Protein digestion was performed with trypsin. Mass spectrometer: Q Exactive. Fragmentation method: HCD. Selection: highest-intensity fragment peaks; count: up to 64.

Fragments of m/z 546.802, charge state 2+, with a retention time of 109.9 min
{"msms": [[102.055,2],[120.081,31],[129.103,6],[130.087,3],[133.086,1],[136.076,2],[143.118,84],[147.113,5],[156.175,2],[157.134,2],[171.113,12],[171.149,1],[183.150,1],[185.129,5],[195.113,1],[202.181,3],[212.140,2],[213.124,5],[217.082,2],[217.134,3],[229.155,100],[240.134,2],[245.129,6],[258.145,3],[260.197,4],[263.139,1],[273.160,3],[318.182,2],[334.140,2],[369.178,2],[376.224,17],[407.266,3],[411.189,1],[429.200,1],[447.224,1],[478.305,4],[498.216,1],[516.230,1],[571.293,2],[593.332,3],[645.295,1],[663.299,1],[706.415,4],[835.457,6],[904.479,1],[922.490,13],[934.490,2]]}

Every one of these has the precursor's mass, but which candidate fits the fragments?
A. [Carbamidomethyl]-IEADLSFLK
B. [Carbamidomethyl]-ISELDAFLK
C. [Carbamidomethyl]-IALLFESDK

It is B, [Carbamidomethyl]-ISELDAFLK.

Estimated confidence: highly likely
Ion assignments: 102.055 Imm-E; 120.081 Imm-F; 129.103 y(1)-H2O; 130.087 y(1)-NH3; 143.118 a(1); 147.113 y(1); 171.113 b(1); 217.082 SE internal; 240.134 b(2)-H2O; 258.145 b(2); 260.197 y(2); 334.140 DAF internal; 369.178 b(3)-H2O; 407.266 y(3); 429.200 ELDA internal; 447.224 LDAF internal; 478.305 y(4); 593.332 y(5); 706.415 y(6); 835.457 y(7); 904.479 y(8)-H2O; 922.490 y(8)